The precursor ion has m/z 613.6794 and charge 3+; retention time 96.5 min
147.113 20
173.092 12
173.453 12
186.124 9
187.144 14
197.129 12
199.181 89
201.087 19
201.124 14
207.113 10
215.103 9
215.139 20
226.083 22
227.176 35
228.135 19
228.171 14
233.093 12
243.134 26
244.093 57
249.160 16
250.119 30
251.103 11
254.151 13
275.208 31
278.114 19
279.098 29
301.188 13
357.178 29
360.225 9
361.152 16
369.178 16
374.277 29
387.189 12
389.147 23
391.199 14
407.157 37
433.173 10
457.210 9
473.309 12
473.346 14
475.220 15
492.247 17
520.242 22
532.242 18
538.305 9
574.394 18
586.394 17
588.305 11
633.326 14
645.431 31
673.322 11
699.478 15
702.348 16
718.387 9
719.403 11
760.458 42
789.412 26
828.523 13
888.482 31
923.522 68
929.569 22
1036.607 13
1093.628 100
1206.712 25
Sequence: ILENYIGIYDATVVKK
ID confidence: almost certain, 99%
Mods: none | Elemental formula: C86H139N19O25 | Calculated mass: 1838.0190 Da | Mass error: -1.4 ppm | Intensity explained: 48% | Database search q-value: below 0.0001 | Protein's organism: Fusobacterium nucleatum | Stretches of unproven order: E3-Y5
Peaks accounted for: 147.113 = y1+ | 199.181 = a2+ | 227.176 = b2+ | 275.208 = y2+ | 357.178 = internal LEN | 374.277 = y3+ | 387.189 = internal DATV | 389.147 = internal ENY-H2O | 391.199 = internal NYI | 407.157 = internal ENY | 473.346 = y4+ | 520.242 = internal LENY | 574.394 = y5+ | 633.326 = b5+ | 645.431 = y6+ | 760.458 = y7+ | 923.522 = y8+ | 1036.607 = y9+ | 1093.628 = y10+ | 1206.712 = y11+

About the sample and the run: Sample from Fusobacterium nucleatum subsp. nucleatum ATCC 23726. Conditions of this sample: strain: ATCC 23726; material: cells; genome: NZ_CP028109.1. Digest: trypsin. The fragmentation method was HCD, and the measurements were made on Orbitrap Fusion.